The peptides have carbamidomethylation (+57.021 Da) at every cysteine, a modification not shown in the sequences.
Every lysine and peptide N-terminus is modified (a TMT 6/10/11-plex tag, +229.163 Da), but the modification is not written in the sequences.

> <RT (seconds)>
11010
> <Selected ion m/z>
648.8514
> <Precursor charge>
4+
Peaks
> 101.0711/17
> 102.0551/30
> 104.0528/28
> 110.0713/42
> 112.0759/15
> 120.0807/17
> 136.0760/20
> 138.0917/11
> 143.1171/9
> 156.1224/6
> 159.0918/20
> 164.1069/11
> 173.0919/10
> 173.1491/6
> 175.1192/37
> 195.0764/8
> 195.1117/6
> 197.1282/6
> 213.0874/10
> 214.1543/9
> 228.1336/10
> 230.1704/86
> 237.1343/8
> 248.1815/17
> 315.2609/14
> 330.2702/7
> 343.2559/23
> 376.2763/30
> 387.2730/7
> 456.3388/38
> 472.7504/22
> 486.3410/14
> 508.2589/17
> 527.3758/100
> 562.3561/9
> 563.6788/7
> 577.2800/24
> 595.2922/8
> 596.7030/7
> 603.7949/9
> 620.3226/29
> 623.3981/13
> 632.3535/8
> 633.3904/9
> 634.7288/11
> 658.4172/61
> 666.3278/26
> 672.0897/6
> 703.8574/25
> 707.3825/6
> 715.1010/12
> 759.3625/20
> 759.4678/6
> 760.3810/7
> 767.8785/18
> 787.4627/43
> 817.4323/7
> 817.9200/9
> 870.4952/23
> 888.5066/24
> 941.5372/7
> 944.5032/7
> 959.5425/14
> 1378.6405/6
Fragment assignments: y(1) at 175.1192; y(5) at 944.5032; y(5)(2+) at 472.7504; y(7)(2+) at 603.7949; y(9)(2+) at 703.8574; y(10)(2+) at 767.8785; b(1) at 343.2559; b(2) at 456.3388; b(3) at 527.3758; b(4) at 658.4172; b(5) at 787.4627; b(6) at 888.5066; b(7) at 959.5425; y(7)-17(2+) at 595.2922; b(6)-18 at 870.4952; b(7)-18 at 941.5372; a(1) at 315.2609; a(5) at 759.4678; internal TA at 173.0919; internal VQ at 228.1336; imm(Q) at 101.0711; imm(E) at 102.0551; imm(M) at 104.0528; imm(H) at 110.0713; imm(F) at 120.0807; intact tag at 230.1704
Possible identities:
* ILAMETAVQLSFDKHCDR, 99%
PTMs: only the fixed ones
Molecular formula: C107[13C]8H188N28[15N]2O33S2
Monoisotopic mass: 2591.3606 Da
Matched intensity: 61%
Bonds covered: 12 of 17
Residues the ladder does not order: L10-S11, F12-D13, K14-D17

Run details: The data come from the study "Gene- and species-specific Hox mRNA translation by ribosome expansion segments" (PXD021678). The sample comes from Mus musculus. Recorded for this sample: strain: C3H/10T1/2; material: cell lysate; extract: 4xS1m aptamer RNA pulldown, RNase A eluate. Digested with trypsin. Instrument: LTQ Orbitrap Elite (fragmentation by HCD).